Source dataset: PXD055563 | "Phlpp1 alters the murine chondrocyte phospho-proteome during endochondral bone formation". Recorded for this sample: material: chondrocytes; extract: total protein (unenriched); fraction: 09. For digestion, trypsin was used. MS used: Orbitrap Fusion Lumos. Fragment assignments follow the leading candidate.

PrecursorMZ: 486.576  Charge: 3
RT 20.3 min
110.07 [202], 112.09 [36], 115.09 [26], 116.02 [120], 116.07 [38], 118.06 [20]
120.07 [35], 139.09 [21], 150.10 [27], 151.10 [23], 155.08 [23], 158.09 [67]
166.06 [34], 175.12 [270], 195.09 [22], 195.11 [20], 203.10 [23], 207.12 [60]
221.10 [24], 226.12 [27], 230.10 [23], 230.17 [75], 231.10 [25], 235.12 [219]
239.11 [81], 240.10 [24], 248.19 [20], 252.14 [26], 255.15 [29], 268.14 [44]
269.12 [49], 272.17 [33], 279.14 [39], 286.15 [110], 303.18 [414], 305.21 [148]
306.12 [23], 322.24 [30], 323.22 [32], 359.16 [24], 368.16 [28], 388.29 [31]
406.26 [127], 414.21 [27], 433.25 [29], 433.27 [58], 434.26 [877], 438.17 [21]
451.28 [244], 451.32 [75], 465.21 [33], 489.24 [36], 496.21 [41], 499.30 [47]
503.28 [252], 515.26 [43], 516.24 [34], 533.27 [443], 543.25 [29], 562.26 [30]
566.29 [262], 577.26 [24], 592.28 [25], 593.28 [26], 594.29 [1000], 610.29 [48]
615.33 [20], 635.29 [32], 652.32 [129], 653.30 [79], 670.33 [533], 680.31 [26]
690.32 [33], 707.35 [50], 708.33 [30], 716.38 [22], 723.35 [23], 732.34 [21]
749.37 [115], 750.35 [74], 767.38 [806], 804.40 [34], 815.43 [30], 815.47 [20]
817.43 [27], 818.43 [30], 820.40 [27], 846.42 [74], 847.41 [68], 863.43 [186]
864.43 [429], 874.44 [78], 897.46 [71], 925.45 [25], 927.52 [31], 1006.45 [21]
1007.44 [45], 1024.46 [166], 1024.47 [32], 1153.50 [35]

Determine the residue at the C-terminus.
It is arginine (R).

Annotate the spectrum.
* 175.12 = y1 +R
* 303.18 = y2 +Q
* 533.27 = y4 +TE
* 670.33 = y5 +H
* 767.38 = y6 +P
* 864.43 = y7 +P
* 1024.46 = y8 +C(+57.02)
* 434.26 = b1 +(+304.21)-E
* 594.29 = b2 +C(+57.02)
* 925.45 = b5 +PPH
* 158.09 = y1-NH3
* 286.15 = y2-NH3
* 414.21 = y3-H2O
* 515.26 = y4-H2O
* 516.24 = y4-NH3
* 652.32 = y5-H2O
* 653.30 = y5-NH3
* 749.37 = y6-H2O
* 750.35 = y6-NH3
* 846.42 = y7-H2O
* 847.41 = y7-NH3
* 1006.45 = y8-H2O
* 1007.44 = y8-NH3
* 406.26 = a1
* 566.29 = a2
* 897.46 = a5
* 195.11 = internal-PP
* 203.10 = internal-TE-CO
* 207.12 = internal-PH-CO
* 221.10 = internal-HT-H2O
* 231.10 = internal-TE
* 235.12 = internal-PH
* 239.11 = internal-HT
* 359.16 = internal-TEQ
* 368.16 = internal-HTE
* 465.21 = internal-PHTE
* 496.21 = internal-HTEQ
* 562.26 = internal-PPHTE
* 690.32 = internal-PPHTEQ
* 110.07 = imm(H)
* 112.09 = imm(R-NH3)
* 305.21 = cleaved tag

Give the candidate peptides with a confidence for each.
1. (+304.21)-EC(+57.02)PPHTEQR - very strong